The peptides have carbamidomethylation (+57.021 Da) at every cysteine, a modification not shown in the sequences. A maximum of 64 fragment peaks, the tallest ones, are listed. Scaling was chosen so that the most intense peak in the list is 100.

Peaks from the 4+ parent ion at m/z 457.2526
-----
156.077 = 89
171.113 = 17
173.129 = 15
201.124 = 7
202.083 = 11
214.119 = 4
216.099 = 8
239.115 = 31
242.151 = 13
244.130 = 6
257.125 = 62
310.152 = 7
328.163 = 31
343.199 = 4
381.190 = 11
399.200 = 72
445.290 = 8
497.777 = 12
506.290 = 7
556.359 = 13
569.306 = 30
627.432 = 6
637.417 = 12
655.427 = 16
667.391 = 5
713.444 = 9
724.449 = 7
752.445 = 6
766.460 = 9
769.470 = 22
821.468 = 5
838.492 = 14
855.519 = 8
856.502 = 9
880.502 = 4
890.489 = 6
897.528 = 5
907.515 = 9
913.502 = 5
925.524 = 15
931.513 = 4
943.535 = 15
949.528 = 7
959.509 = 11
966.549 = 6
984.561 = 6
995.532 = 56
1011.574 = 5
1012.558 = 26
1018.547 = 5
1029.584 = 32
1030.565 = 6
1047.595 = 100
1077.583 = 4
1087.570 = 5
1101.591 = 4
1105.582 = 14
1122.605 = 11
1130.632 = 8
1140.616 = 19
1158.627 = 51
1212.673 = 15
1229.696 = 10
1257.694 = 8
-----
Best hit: TVRAKVNSSSQVAVAATH, confident
Calculated monoisotopic mass: 1824.9806 Da
Bonds covered: 13 of 17
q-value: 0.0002
Protein's organism: Caenorhabditis elegans
Precursor neutral mass: 1824.981 Da
Cleavage: one end was not made by the enzyme
Fragment annotation: 156.077 -> y1; 171.113 -> VA internal; 173.129 -> a2; 201.124 -> b2; 202.083 -> NS internal; 214.119 -> VN internal; 216.099 -> SQ internal; 239.115 -> y2-H2O; 242.151 -> AVA internal; 244.130 -> AAT internal; 257.125 -> y2; 310.152 -> y3-H2O; 328.163 -> y3; 343.199 -> VAAT internal; 381.190 -> y4-H2O; 399.200 -> y4; 556.359 -> b5; 569.306 -> y6; 627.432 -> a6; 637.417 -> b6-H2O; 655.427 -> b6; 752.445 -> b7-NH3; 769.470 -> b7; 838.492 -> b8-H2O; 856.502 -> b8; 913.502 -> precursor²⁺; 925.524 -> b9-H2O; 943.535 -> b9; 1012.558 -> b10-H2O; 1030.565 -> b10; 1130.632 -> a11; 1140.616 -> b11-H2O; 1158.627 -> b11; 1229.696 -> a12; 1257.694 -> b12

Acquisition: Material from Caenorhabditis elegans was analysed. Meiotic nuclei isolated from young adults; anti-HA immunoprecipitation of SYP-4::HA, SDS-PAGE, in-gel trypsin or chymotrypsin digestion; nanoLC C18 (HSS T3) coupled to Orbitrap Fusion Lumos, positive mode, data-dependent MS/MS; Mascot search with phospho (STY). Experimental condition: strain: syp-4::ha(ie29); gfp::cosa-1(meIs8); genotype: HA-tagged SYP-4, GFP-tagged COSA-1; material: meiotic nuclei from germline; time: young adult (48 hours after L1); medium: peptone-enriched nematode growth medium with E. coli OP50; treatment: bait: anti-HA antibody (SYP-4::HA); extract: anti-HA immunoprecipitation, in-gel digestion. Digestion enzyme: chymotrypsin.